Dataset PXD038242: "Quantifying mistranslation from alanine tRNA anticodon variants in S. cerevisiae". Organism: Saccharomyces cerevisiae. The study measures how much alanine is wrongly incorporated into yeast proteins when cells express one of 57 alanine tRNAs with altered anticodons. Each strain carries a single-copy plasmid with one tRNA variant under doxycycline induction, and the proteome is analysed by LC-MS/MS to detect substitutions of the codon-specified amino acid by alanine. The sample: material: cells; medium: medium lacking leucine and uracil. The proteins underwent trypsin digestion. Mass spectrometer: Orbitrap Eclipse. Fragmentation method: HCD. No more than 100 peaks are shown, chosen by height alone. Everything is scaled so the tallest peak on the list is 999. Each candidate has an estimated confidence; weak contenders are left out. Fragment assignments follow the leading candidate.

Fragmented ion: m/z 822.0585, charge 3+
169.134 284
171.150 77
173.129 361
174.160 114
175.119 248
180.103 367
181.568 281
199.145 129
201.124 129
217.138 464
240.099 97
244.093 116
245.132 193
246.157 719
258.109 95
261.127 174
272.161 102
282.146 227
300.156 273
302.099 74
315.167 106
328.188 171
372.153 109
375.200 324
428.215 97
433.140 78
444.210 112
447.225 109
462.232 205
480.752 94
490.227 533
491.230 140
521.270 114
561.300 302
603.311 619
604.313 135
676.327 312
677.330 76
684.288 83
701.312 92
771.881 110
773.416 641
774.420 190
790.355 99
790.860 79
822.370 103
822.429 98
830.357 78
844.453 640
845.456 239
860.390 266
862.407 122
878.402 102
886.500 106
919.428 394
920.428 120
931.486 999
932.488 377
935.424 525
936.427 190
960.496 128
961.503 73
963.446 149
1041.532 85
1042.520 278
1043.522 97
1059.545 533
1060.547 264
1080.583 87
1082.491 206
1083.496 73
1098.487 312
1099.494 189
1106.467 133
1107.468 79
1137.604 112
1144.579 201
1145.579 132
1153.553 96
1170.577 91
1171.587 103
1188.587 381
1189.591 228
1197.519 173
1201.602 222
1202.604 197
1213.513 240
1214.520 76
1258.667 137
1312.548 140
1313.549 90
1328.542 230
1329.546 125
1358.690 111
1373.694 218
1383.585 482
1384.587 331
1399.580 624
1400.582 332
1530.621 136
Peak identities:
mz,ion
175.119,y1 +R
246.157,y2 +A
375.200,y3 +E
490.227,y4 +D
603.311,y5 +I
773.416,y6 +K(ac)
844.453,y7 +A
931.486,y8 +S
1059.545,y9 +Q
1188.587,y10 +E
1358.690,y11 +K(ac)
201.124,b2 +SL
315.167,b3 +N
444.210,b4 +E
701.312,b6 +QE
830.357,b7 +E
1106.467,b9 +FE
1041.532,y9-H2O
1042.520,y9-NH3
521.270,y9-H2O++
1170.577,y10-H2O
684.288,b6-NH3
173.129,a2
372.153,internal NEQ
428.215,internal K(ac)EQ
447.225,internal FEK(ac)
491.230,y4 M+1
604.313,y5 M+1
774.420,y6 M+1
845.456,y7 M+1
932.488,y8 M+1
1043.522,y9-NH3 M+1
1060.547,y9 M+1
1107.468,b9 M+1
1171.587,y10-H2O M+1
1189.591,y10 M+1
Candidate sequences:
#1 SLNEQEEFEK(ac)EQSAK(ac)IDEAR (fairly confident, 90%)
Mods: acetylation on K10 and acetylation on K15
Elemental formula: C103H162N28O42
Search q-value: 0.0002
Species: Saccharomyces cerevisiae
Observed mass: 2463.154 Da
Order taken from the database: S1-L2, Q5-E6, F8-E9